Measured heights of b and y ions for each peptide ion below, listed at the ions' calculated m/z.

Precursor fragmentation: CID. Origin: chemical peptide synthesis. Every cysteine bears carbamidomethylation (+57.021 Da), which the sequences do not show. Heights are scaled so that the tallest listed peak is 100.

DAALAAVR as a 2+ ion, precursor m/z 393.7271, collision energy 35
[175.119] 5.5 <y1>
[187.071] 26.3 <b2>
[208.634] 0.1 <y4++>
[258.108] 44.0 <b3>
[265.176] 2.1 <y5++>
[274.187] 8.5 <y2>
[336.214] 0.7 <y7++>
[345.224] 32.5 <y3>
[371.193] 58.9 <b4>
[416.262] 100.0 <y4>
[442.230] 23.2 <b5>
[513.267] 7.2 <b6>
[529.346] 53.2 <y5>
[600.383] 38.8 <y6>
[612.335] 4.9 <b7>
[671.420] 0.1 <y7>

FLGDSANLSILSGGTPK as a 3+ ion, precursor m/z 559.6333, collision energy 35
[173.110] 1.0 <y3++>
[230.132] 0.4 <y5++>
[244.166] 3.3 <y2>
[261.160] 100.0 <b2>
[318.181] 3.6 <b3>
[330.190] 1.4 <y7++>
[345.213] 2.3 <y3>
[386.732] 0.5 <y8++>
[402.235] 1.6 <y4>
[430.248] 4.4 <y9++>
[433.208] 7.8 <b4>
[459.256] 4.8 <y5>
[486.790] 4.4 <y10++>
[520.240] 4.2 <b5>
[543.811] 9.0 <y11++>
[546.288] 10.2 <y6>
[579.330] 1.8 <y12++>
[591.277] 2.3 <b6>
[622.846] 3.4 <y13++>
[659.372] 7.0 <y7>
[680.359] 1.6 <y14++>
[705.320] 9.8 <b7>
[708.870] 39.1 <y15++>
[765.412] 1.7 <y16++>
[772.456] 1.8 <y8>
[818.404] 8.8 <b8>
[859.488] 1.4 <y9>
[905.436] 11.5 <b9>
[972.572] 1.0 <y10>
[1018.520] 17.9 <b10>
[1131.604] 1.4 <b11>
[1157.652] 0.1 <y12>
[1218.636] 0.2 <b12>

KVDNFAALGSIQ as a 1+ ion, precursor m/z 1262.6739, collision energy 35
[404.214] 0.8 <y4>
[457.241] 1.5 <b4>
[517.298] 2.8 <y5>
[588.335] 1.9 <y6>
[604.309] 3.7 <b5>
[659.372] 1.2 <y7>
[675.346] 9.5 <b6>
[746.383] 16.8 <b7>
[806.441] 1.1 <y8>
[859.467] 42.3 <b8>
[916.489] 13.2 <b9>
[920.484] 3.1 <y9>
[1003.521] 23.1 <b10>
[1035.510] 0.7 <y10>
[1116.605] 100.0 <b11>
[1134.579] 2.6 <y11>

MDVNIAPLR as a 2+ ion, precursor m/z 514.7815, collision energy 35
[175.119] 3.2 <y1>
[247.075] 12.0 <b2>
[285.192] 1.1 <y5++>
[288.203] 4.0 <y2>
[342.214] 1.5 <y6++>
[346.143] 10.1 <b3>
[385.256] 36.8 <y3>
[391.748] 7.3 <y7++>
[449.261] 0.8 <y8++>
[456.293] 100.0 <y4>
[460.186] 11.6 <b4>
[569.377] 17.6 <y5>
[573.270] 44.4 <b5>
[644.307] 17.0 <b6>
[683.420] 28.7 <y6>
[741.360] 1.9 <b7>
[782.488] 14.5 <y7>
[854.444] 1.6 <b8>
[897.515] 4.7 <y8>

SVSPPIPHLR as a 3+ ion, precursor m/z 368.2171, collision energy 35
[175.119] 0.3 <y1>
[187.108] 13.5 <b2>
[213.135] 0.1 <y3++>
[261.661] 1.1 <y4++>
[274.140] 1.7 <b3>
[288.203] 0.2 <y2>
[318.203] 0.1 <y5++>
[366.729] 0.3 <y6++>
[371.193] 0.1 <b4>
[408.224] 0.4 <b8++>
[415.256] 8.6 <y7++>
[425.262] 0.1 <y3>
[458.772] 100.0 <y8++>
[464.766] 0.1 <b9++>
[468.245] 0.3 <b5>
[508.306] 0.2 <y9++>
[522.315] 2.2 <y4>
[581.329] 0.1 <b6>
[635.399] 0.1 <y5>
[732.452] 1.3 <y6>

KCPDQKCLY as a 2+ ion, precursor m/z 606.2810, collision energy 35
[182.081] 1.6 <y1>
[289.133] 25.4 <b2>
[292.149] 0.3 <y4++>
[295.165] 6.5 <y2>
[315.139] 0.1 <b5++>
[356.178] 0.4 <y5++>
[379.187] 0.6 <b6++>
[386.186] 1.2 <b3>
[413.692] 1.9 <y6++>
[455.196] 9.9 <y3>
[459.202] 10.1 <b7++>
[462.218] 1.8 <y7++>
[501.213] 47.5 <b4>
[515.744] 57.9 <b8++>
[542.234] 43.0 <y8++>
[583.291] 12.9 <y4>
[629.271] 12.9 <b5>
[711.349] 29.2 <y5>
[757.366] 26.2 <b6>
[826.376] 3.7 <y6>
[917.397] 7.0 <b7>
[923.429] 100.0 <y7>
[1030.481] 1.5 <b8>
[1083.460] 31.7 <y8>

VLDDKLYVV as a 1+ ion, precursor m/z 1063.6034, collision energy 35
[328.187] 0.3 <b3>
[380.218] 0.1 <y3>
[443.214] 3.3 <b4>
[493.302] 0.1 <y4>
[571.309] 7.9 <b5>
[621.397] 2.3 <y5>
[684.393] 24.1 <b6>
[736.424] 3.8 <y6>
[847.456] 44.5 <b7>
[851.451] 1.6 <y7>
[946.524] 100.0 <b8>
[964.535] 1.5 <y8>

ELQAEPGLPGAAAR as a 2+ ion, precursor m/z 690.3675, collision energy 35
[243.134] 0.3 <b2>
[246.156] 0.3 <y2>
[317.193] 0.7 <y3>
[356.709] 0.1 <y8++>
[371.193] 2.2 <b3>
[388.230] 0.2 <y4>
[405.235] 0.6 <y9++>
[442.230] 2.6 <b4>
[445.252] 0.3 <y5>
[469.756] 0.2 <y10++>
[542.305] 25.5 <y6>
[569.304] 3.7 <y12++>
[571.272] 38.1 <b5>
[625.846] 0.1 <y13++>
[655.389] 1.2 <y7>
[668.325] 0.6 <b6>
[712.410] 1.2 <y8>
[725.346] 0.6 <b7>
[809.463] 100.0 <y9>
[838.430] 13.5 <b8>
[935.483] 0.2 <b9>
[938.505] 7.4 <y10>
[992.505] 0.2 <b10>
[1009.543] 6.2 <y11>
[1063.542] 1.0 <b11>
[1134.579] 0.6 <b12>
[1137.601] 0.3 <y12>
[1205.616] 0.5 <b13>
[1250.685] 0.1 <y13>

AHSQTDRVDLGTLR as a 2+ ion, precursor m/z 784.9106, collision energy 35
[288.203] 1.1 <y2>
[296.135] 1.5 <b3>
[387.229] 0.4 <y7++>
[389.251] 1.0 <y3>
[424.194] 1.3 <b4>
[446.272] 2.8 <y4>
[448.223] 0.7 <b8++>
[465.280] 5.3 <y8++>
[525.242] 2.4 <b5>
[559.356] 94.7 <y5>
[562.278] 1.4 <b10++>
[573.317] 3.2 <y10++>
[590.789] 1.4 <b11++>
[637.347] 4.3 <y11++>
[640.269] 13.7 <b6>
[641.313] 4.7 <b12++>
[674.383] 5.6 <y6>
[680.863] 8.4 <y12++>
[697.855] 2.5 <b13++>
[749.392] 7.8 <y13++>
[773.452] 6.8 <y7>
[796.370] 1.8 <b7>
[895.438] 2.1 <b8>
[929.553] 16.8 <y8>
[1010.465] 100.0 <b9>
[1044.580] 1.0 <y9>
[1123.549] 3.2 <b10>
[1145.627] 0.4 <y10>
[1180.571] 1.0 <b11>
[1273.686] 0.1 <y11>
[1281.618] 1.1 <b12>
[1360.718] 0.3 <y12>
[1394.702] 6.7 <b13>

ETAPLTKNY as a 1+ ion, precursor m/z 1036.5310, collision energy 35
[296.124] 0.8 <y2>
[302.135] 0.2 <b3>
[399.187] 0.1 <b4>
[424.219] 9.8 <y3>
[512.271] 2.2 <b5>
[525.267] 16.0 <y4>
[613.319] 7.7 <b6>
[638.351] 1.2 <y5>
[735.404] 100.0 <y6>
[741.414] 6.6 <b7>
[806.441] 17.4 <y7>
[855.457] 18.0 <b8>
[907.488] 6.1 <y8>